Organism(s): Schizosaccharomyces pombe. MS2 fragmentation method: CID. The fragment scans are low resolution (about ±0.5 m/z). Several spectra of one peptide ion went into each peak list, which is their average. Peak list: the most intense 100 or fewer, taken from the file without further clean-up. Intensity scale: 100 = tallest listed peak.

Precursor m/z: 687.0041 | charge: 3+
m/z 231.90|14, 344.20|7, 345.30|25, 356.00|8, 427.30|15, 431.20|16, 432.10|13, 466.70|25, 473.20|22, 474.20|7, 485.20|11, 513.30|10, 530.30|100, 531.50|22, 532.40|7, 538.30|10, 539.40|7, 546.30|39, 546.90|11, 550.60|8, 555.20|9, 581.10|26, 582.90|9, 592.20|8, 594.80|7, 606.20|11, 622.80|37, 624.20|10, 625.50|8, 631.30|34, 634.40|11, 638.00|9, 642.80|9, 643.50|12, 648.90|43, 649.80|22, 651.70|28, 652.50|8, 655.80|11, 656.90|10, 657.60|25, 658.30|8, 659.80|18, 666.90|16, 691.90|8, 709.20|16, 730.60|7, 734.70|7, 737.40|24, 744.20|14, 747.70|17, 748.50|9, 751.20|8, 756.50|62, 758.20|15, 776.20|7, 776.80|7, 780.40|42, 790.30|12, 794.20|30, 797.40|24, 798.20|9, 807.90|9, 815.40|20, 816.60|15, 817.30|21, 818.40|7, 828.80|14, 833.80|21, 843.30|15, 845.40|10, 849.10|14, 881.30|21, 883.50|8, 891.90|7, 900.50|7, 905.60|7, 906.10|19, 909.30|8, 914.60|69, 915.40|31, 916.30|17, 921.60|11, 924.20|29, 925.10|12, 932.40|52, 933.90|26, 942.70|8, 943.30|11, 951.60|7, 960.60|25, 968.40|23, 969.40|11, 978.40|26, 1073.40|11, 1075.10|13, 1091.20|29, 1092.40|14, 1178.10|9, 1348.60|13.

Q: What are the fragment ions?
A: 345.30 y(3), 473.20 y(4), 530.30 y(5), 780.40 y(7), 881.30 y(8), 968.40 y(9), 485.20 y(9)++, 622.80 y(11)++, 909.30 y(16)++, 815.40 b(7), 978.40 b(8), 546.30 b(9)++, 914.60 b(16)++, 900.50 y(16)-H2O++, 555.20 b(5)-H2O, 631.30 b(11)-H2O++, 1348.60 b(12)-H2O, 756.50 b(13)-H2O++, 905.60 b(16)-H2O++, 658.30 a(6), 474.20 y(4) isotope, 969.40 y(9) isotope

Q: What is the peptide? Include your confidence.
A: {"QLDSELEYLSTSYGQLGR": "99%"}